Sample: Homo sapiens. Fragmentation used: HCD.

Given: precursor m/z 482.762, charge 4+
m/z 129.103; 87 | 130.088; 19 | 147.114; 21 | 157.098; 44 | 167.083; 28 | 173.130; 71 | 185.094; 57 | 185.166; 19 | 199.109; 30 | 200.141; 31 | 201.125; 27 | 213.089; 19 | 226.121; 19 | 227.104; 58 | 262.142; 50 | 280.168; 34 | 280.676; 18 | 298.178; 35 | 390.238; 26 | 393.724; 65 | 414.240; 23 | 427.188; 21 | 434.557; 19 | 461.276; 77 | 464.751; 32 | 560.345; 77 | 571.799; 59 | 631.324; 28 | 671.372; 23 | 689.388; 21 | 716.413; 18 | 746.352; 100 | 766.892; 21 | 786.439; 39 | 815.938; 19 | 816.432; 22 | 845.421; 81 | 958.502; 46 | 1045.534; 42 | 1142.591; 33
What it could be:
1. PSLVYRPDVDPEVAKDK: high, 99%
Molecular formula: C86H138N22O28; Calculated mass: 1927.0051 Da; Protein's organism: Homo sapiens; Neutral mass: 1927.019 Da; Residues whose order the peaks leave open: P1-S2, V4-R6, P7-D8, V9-D10
Peak annotations:
m/z 129.10: y(1)-18
m/z 461.28: y(4)
m/z 560.35: y(5)
m/z 173.13: internal-SL-28
m/z 393.72: y(7)^2
m/z 571.80: b(10)^2
m/z 227.10: internal-PE
m/z 185.09: b(2)
m/z 262.14: y(2)
m/z 157.10: a(2)
m/z 786.44: y(7)
m/z 298.18: b(3)
m/z 280.17: b(3)-18
m/z 1142.59: b(10)
m/z 464.75: b(8)^2
m/z 200.14: internal-AK
m/z 199.11: internal-PE-28
m/z 167.08: b(2)-18
m/z 201.13: internal-SL
m/z 390.24: y(3)
m/z 671.37: y(6)-18
m/z 414.24: internal-VAKD
m/z 427.19: internal-PDVD
m/z 689.39: y(6)
m/z 147.11: y(1)
m/z 213.09: internal-PD
m/z 130.09: y(1)-17
m/z 815.94: y(14)^2
m/z 716.41: b(6)
m/z 280.68: y(5)^2